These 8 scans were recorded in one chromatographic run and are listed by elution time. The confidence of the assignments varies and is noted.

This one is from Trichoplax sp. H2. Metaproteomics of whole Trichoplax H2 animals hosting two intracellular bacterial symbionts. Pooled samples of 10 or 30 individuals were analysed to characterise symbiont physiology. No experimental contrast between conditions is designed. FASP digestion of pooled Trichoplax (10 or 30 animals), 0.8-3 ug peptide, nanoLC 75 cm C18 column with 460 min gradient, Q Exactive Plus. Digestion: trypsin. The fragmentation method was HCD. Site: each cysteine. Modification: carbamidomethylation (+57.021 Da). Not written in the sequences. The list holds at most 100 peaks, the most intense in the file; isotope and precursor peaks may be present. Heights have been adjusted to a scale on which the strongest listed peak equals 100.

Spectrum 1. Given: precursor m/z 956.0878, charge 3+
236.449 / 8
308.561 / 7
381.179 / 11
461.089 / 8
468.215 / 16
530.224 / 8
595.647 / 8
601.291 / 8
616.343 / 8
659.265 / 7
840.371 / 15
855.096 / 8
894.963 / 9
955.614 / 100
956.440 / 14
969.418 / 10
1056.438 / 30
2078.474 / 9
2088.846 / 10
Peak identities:
m/z 1056.438: y10
m/z 468.215: y4
m/z 840.371: y8
m/z 381.179: y3
m/z 969.418: y9
m/z 530.224: b5-NH3
Top candidate: GLDNFVFETEANENTQSESGDISSM[Oxidation]K selected as M+1
Chance of being right: 60%

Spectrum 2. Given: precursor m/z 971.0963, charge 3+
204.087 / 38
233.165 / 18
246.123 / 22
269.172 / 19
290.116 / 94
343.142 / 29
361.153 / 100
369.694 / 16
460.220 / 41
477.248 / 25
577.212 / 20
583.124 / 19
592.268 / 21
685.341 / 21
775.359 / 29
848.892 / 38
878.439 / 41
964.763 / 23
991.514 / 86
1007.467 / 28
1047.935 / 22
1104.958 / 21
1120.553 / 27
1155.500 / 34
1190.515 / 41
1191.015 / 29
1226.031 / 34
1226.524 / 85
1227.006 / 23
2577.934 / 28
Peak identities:
m/z 361.153: b4
m/z 290.116: b3
m/z 1226.524: y23 2+ isotope
m/z 1190.515: y22 2+
m/z 460.220: b5
m/z 1226.031: y23 2+
m/z 343.142: b4-H2O
m/z 1191.015: y22 2+ isotope
m/z 1007.467: y10
m/z 477.248: y4
m/z 964.763: parent-H2O 3+
m/z 1047.935: y19 2+
m/z 685.341: b8-H2O
m/z 592.268: y5
Top candidate: TGMAVAATLCINDEGDM[Oxidation]HGVSTADCAVK selected as M+1
Chance of being right: 90%
Modified residues: oxidation on M17 | Elemental formula: C116H192N34O45S4 | Cleavages seen: 8 of 27 | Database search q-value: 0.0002 | Protein match: Hcy-binding domain-containing protein (TRIADDRAFT_63716, B3RR62) | Location: 217-244 | Residues the ladder does not order: T1-M3, A7-L9, C10-H18, G19-A23, C25-K28

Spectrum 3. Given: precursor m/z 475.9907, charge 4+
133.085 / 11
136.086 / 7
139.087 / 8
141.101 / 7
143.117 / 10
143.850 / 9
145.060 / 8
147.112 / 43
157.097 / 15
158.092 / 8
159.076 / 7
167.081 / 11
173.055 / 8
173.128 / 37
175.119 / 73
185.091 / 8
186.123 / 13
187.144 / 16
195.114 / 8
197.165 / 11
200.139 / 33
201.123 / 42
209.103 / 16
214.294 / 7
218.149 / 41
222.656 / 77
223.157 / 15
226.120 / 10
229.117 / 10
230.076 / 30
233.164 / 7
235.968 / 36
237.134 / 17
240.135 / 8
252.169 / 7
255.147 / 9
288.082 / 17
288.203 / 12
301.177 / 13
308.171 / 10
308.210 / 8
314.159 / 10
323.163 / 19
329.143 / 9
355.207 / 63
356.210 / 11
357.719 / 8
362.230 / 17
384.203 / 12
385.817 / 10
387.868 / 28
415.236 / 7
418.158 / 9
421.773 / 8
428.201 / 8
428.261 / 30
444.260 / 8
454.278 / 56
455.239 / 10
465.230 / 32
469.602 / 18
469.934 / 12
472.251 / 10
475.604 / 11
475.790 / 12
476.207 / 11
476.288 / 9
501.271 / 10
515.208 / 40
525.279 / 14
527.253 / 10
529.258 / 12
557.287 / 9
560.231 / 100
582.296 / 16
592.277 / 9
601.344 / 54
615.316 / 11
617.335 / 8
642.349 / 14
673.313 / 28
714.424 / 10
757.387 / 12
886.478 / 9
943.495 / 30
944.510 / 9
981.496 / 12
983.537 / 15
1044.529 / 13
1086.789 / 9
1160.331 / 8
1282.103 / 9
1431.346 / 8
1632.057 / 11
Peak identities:
m/z 560.231: b6
m/z 355.207: y3
m/z 454.278: y4
m/z 601.344: y5
m/z 147.112: y1
m/z 201.123: y5 3+
m/z 218.149: y2
m/z 515.208: internal PSTGGD
m/z 200.139: y2-H2O
m/z 943.495: y9
m/z 230.076: internal GGD
m/z 673.313: b7
m/z 288.082: internal N[Deamidated]GD
m/z 301.177: y5 2+
m/z 1044.529: y10
m/z 757.387: y15 2+
m/z 384.203: internal FVH
m/z 356.210: y3 isotope
m/z 455.239: internal FVHA
m/z 714.424: y6
m/z 308.171: internal VHA
m/z 472.251: y9 2+
m/z 557.287: y11-H2O 2+
m/z 255.147: b3-H2O
m/z 886.478: y8
m/z 145.060: b2
m/z 357.719: y6 2+
m/z 415.236: y7 2+
Top candidate: SGKN[Deamidated]GDLPSTGGDIFVHAK
Chance of being right: 90%
Modified residues: deamidation on N4 | Elemental formula: C82H129N23O29 | Cleavages seen: 14 of 18 | Protein match: Dyp-type peroxidase (TRIADDRAFT_20245, B3RLX2) | Location: 79-97 | Residues the ladder does not order: S1-G2, K3-N4, G5-D6, P8-S9

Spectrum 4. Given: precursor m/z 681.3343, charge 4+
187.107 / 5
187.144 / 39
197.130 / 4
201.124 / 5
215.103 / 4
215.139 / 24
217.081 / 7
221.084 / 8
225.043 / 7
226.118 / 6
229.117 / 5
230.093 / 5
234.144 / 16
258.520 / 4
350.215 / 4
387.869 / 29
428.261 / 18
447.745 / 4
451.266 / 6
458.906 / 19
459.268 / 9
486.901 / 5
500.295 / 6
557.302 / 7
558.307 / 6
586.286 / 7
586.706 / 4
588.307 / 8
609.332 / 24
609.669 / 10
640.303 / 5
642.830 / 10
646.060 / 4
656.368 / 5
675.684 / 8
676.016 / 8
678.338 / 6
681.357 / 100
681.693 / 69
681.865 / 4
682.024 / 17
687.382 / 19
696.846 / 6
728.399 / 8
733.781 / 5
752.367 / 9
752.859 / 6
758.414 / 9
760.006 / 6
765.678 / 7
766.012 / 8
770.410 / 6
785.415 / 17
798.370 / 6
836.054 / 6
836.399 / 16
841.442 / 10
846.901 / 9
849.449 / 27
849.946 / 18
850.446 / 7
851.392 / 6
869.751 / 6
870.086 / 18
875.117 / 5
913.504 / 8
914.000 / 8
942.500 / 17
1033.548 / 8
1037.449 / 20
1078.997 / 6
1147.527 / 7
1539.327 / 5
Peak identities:
m/z 187.144: a2
m/z 215.139: b2
m/z 1037.449: y9
m/z 870.086: y23 3+ isotope
m/z 234.144: y2
m/z 846.901: y15 2+
m/z 752.367: y13-NH3 2+
m/z 1147.527: y20 2+
m/z 1078.997: y19 2+
m/z 836.054: y22 3+
m/z 869.751: y23 3+
m/z 851.392: y7
m/z 696.846: y12 2+
m/z 798.370: y21 3+
m/z 451.266: internal TLVH
m/z 640.303: y11 2+
m/z 197.130: b2-H2O
Top candidate: LTLVHTESFGDQINKGESCEQISK selected as M+2
Chance of being right: 90%
Modified residues: only the fixed ones | Elemental formula: C115H186N32O42S | Cleavages seen: 11 of 23 | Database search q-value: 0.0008 | Protein match: Septin (TRIADDRAFT_63948, B3RY64) | Location: 97-120 | Residues the ladder does not order: T6-F9, G10-Q12, N14-K15, G16-E17, S18-I22, S23-K24

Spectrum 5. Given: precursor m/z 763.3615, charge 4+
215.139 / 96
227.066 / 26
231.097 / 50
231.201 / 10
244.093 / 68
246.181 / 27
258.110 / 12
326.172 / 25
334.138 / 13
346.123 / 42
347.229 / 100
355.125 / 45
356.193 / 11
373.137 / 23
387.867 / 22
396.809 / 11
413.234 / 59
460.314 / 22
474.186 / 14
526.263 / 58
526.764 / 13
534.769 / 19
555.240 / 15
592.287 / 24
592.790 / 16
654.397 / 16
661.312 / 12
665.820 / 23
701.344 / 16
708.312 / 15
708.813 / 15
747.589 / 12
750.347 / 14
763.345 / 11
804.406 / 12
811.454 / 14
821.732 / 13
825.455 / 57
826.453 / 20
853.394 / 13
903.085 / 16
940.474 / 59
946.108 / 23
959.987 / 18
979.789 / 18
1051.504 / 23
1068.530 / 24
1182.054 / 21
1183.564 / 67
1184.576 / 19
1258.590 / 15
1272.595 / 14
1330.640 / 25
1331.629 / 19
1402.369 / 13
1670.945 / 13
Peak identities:
m/z 347.229: y3
m/z 215.139: b2
m/z 244.093: internal DQ
m/z 1183.564: y11
m/z 413.234: y8 2+
m/z 940.474: y9
m/z 526.263: y10-NH3 2+
m/z 825.455: y8
m/z 231.097: internal TE
m/z 355.125: internal EDQ-H2O
m/z 346.123: internal TED
m/z 246.181: y2
m/z 326.172: b3-H2O
m/z 1330.640: y12
m/z 1068.530: y10
m/z 592.287: y11 2+
m/z 1051.504: y10-NH3
m/z 665.820: y12 2+
m/z 373.137: internal EDQ
m/z 460.314: y4
m/z 1182.054: y21 2+
m/z 826.453: y8 isotope
m/z 534.769: y10 2+
m/z 1184.576: y11 isotope
m/z 701.344: y13 2+
m/z 592.790: y11 2+ isotope
m/z 654.397: y6
m/z 750.347: y20 3+
m/z 474.186: internal TEDQ
m/z 526.764: y10-NH3 2+ isotope
m/z 334.138: internal AFD
m/z 258.110: internal EQ
Top candidate: LTEDQVNDAREQFTAFDQDGNGHITVK selected as M+2
Chance of being right: 75%
Not ruled out: LTEDQ[Deamidated]VNDAREQFTAFDQDGNGHITVK selected as M+1 [10%]; LTEDQVN[Deamidated]DAREQFTAFDQDGNGHITVK selected as M+1 [10%]
A deamidated peptide is hard to tell from a heavier isotope of the unmodified one.
Protein match: Fimbrin (TRIADDRAFT_59479, B3S5U5) | Location: 7-33

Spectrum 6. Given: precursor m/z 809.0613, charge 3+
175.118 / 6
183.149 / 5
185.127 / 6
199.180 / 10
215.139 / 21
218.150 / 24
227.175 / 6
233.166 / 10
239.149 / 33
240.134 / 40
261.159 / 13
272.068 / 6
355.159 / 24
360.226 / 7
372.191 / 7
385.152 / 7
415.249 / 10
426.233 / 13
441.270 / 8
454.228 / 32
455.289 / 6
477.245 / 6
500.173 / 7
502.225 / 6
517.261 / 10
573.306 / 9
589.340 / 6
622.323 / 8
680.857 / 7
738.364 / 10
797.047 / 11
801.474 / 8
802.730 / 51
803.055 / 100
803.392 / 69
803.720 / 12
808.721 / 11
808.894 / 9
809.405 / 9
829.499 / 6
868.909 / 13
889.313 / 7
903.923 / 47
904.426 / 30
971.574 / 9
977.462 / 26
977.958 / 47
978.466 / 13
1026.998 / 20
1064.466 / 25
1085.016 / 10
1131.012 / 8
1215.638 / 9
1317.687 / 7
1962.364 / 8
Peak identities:
m/z 803.055: parent-NH3 3+
m/z 803.392: parent-NH3 3+ isotope
m/z 802.730: parent-H2O 3+
m/z 977.958: y18 2+ isotope
m/z 903.923: y17 2+
m/z 240.134: b2-NH3
m/z 239.149: b2-H2O
m/z 454.228: b4-NH3
m/z 904.426: y17 2+ isotope
m/z 977.462: y18 2+
m/z 1064.466: b9
m/z 355.159: b3-NH3
m/z 218.150: y2
m/z 1026.998: y19 2+
m/z 978.466: y18 2+ 2nd isotope
m/z 803.720: parent-NH3 3+ 2nd isotope
m/z 738.364: y14 2+
m/z 415.249: y8 2+
m/z 1131.012: b21-NH3 2+
m/z 360.226: y4
m/z 372.191: b3
m/z 680.857: y13 2+
m/z 829.499: y8
m/z 185.127: internal IA
Top candidate: QKDVFAMEDLSESDAREIAAAK selected as M+1
Chance of being right: 90%
Modified residues: none | Elemental formula: C102H166N28O38S | Cleavages seen: 8 of 21 | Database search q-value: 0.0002 | Protein match: Succinate--CoA ligase [GDP-forming] subunit beta, mitochondrial (TRIADDRAFT_55336, B3RUL6) | Location: 266-287 | Residues the ladder does not order: Q1-D3, A6-E8, L10-D14, A15-I18, A21-K22

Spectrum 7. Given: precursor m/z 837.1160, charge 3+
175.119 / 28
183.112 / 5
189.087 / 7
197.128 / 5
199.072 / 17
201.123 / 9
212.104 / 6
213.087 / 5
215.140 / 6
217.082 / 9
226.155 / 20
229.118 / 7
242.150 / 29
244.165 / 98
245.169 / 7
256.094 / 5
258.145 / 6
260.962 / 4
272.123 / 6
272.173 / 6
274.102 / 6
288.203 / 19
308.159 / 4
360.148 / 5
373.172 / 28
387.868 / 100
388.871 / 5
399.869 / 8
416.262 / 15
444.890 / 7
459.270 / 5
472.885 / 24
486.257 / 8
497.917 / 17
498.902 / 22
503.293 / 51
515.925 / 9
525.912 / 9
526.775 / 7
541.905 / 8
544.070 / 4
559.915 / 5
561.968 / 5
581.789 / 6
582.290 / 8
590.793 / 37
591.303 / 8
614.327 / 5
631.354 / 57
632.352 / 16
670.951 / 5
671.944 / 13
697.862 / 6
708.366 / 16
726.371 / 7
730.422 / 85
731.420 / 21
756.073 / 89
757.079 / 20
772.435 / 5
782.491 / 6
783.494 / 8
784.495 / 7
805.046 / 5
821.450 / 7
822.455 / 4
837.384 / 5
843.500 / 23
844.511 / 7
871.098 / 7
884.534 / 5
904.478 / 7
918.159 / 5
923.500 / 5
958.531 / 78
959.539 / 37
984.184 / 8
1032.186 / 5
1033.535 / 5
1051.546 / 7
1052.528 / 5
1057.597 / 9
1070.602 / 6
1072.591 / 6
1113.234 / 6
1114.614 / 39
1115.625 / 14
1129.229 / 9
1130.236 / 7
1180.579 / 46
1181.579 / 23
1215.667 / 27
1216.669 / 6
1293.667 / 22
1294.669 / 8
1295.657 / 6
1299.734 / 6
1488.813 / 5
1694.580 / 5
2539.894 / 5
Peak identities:
m/z 730.422: y6
m/z 958.531: y8
m/z 631.354: y5
m/z 503.293: y4
m/z 1180.579: b10
m/z 1114.614: y10
m/z 959.539: y8 isotope
m/z 590.793: b10 2+
m/z 242.150: b2
m/z 175.119: y1
m/z 373.172: internal TGVD
m/z 1215.667: y11
m/z 843.500: y7
m/z 1181.579: b10 isotope
m/z 1293.667: b11
m/z 731.420: y6 isotope
m/z 288.203: y2
m/z 708.366: b6
m/z 632.352: y5 isotope
m/z 416.262: y3
m/z 1115.625: y10 isotope
m/z 201.123: internal VE-CO
m/z 1057.597: y9
m/z 582.290: b10-NH3 2+
m/z 1294.669: b11 isotope
m/z 904.478: b8-H2O
m/z 229.118: internal VE
m/z 726.371: b13 2+
m/z 1051.546: b9
m/z 844.511: y7 isotope
m/z 821.450: b7
m/z 1216.669: y11 isotope
m/z 272.123: internal GVD
m/z 258.145: internal TGV
m/z 215.140: internal TI
m/z 581.789: b10-H2O 2+
m/z 697.862: b12 2+
m/z 614.327: y5-NH3
m/z 197.128: internal TI-H2O
m/z 1033.535: b9-H2O
m/z 822.455: b7 isotope
Top candidate: LQVEHTITEEITGVDIVQSQIR selected as M+1
Chance of being right: 99%
Modified residues: none | Elemental formula: C108H182N30O38 | Cleavages seen: 16 of 21 | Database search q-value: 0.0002 | Protein match: Pyruvate carboxylase (TRIADDRAFT_30016, B3S6F2) | Location: 333-354 | Residues the ladder does not order: L1-Q2, V3-T6, T8-E9

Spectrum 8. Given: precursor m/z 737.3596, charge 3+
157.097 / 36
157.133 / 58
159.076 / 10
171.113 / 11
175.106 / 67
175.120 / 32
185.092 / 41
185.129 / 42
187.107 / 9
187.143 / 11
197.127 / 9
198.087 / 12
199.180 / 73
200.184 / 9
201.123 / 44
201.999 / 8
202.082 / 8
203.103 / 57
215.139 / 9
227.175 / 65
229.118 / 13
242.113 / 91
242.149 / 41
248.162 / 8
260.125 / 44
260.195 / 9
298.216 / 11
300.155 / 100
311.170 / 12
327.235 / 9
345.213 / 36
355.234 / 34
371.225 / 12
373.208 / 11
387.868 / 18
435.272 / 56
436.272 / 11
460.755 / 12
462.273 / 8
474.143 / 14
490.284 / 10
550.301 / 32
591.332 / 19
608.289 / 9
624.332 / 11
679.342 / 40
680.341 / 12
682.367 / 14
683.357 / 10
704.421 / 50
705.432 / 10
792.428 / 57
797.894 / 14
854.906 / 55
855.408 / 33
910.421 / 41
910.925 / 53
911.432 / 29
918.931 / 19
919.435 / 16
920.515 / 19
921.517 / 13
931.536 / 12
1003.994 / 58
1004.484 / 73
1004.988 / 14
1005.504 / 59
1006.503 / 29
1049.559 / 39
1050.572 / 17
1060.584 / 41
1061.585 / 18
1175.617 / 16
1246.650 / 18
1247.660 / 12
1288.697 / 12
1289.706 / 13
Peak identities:
m/z 242.113: b3-H2O
m/z 175.106: a2
m/z 1003.994: y17 2+
m/z 792.428: y6
m/z 203.103: b2
m/z 435.272: y3
m/z 854.906: y14 2+
m/z 910.925: y15-NH3 2+ isotope
m/z 260.125: b3
m/z 242.149: internal LQ
m/z 910.421: y15-NH3 2+
m/z 185.092: b2-H2O
m/z 679.342: y5
m/z 1049.559: y8
m/z 345.213: a4
m/z 855.408: y14 2+ isotope
m/z 175.120: y1
m/z 550.301: y4
m/z 911.432: y15-NH3 2+ 2nd isotope
m/z 918.931: y15 2+
m/z 920.515: y7
m/z 919.435: y15 2+ isotope
m/z 682.367: y11 2+
m/z 921.517: y7 isotope
m/z 680.341: y5 isotope
m/z 171.113: internal GL
m/z 373.208: b4
m/z 436.272: y3 isotope
m/z 159.076: internal TG
m/z 202.082: internal SN
Top candidate: TTGLQDDDSNIEKIEDFLR selected as M+1
Chance of being right: 99%
Modified residues: none | Elemental formula: C93H149N25O37 | Cleavages seen: 12 of 18 | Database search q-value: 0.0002 | Protein match: GOLD domain-containing protein (TRIADDRAFT_19205, B3RLR4) | Location: 103-121 | Residues the ladder does not order: S9-I11, F17-L18